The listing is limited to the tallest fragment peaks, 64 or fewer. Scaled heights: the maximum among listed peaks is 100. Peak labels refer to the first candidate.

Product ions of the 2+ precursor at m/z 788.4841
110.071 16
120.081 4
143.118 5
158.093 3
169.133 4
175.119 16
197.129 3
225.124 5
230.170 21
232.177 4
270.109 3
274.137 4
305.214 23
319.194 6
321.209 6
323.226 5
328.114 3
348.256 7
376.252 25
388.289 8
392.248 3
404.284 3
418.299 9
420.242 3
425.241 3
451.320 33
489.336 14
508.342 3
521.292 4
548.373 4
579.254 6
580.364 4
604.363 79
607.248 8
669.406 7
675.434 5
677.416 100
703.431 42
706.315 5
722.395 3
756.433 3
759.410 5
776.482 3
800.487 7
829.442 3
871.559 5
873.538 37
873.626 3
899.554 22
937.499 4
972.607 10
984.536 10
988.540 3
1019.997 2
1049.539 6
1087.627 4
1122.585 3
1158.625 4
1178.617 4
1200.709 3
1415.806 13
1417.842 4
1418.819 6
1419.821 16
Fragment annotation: 451.320 (y1+), 580.364 (y2+), 677.416 (y3+), 776.482 (y4+), 873.538 (y5+), 972.607 (y6+), 1087.627 (y7+), 1200.709 (y8+), 376.252 (b1+), 489.336 (b2+), 604.363 (b3+), 703.431 (b4+), 800.487 (b5+), 899.554 (b6+), 348.256 (a1+), 675.434 (a4+), 871.559 (a6+), 169.133 (internal VP-CO), 197.129 (internal VP), 425.241 (internal LDVP), 305.214 (whole tag)
Match: [TMTpro]-ALDVPVPEK[TMTpro]
How sure: high, 99%
PTMs: a TMTpro tag on the N-terminus and a TMTpro tag on K9
Molecular formula: C60[13C]14H124N12[15N]4O20
Calculated mass: 1574.9529 Da
Precursor error: +0.5 ppm
Bonds covered: 8 of 8
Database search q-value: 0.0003
Protein match: FSD1-like protein (Fsd1l, Q8BYN5)
Species: Mus musculus

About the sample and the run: Organism(s): Mus musculus. Sample details: strain: C57BL/6J; genotype: wild type; mixed in run: ages 6, 15, 24 and 30 months. The proteins had been digested by trypsin. The mass spectrometer used for acquisition was Orbitrap Fusion Lumos.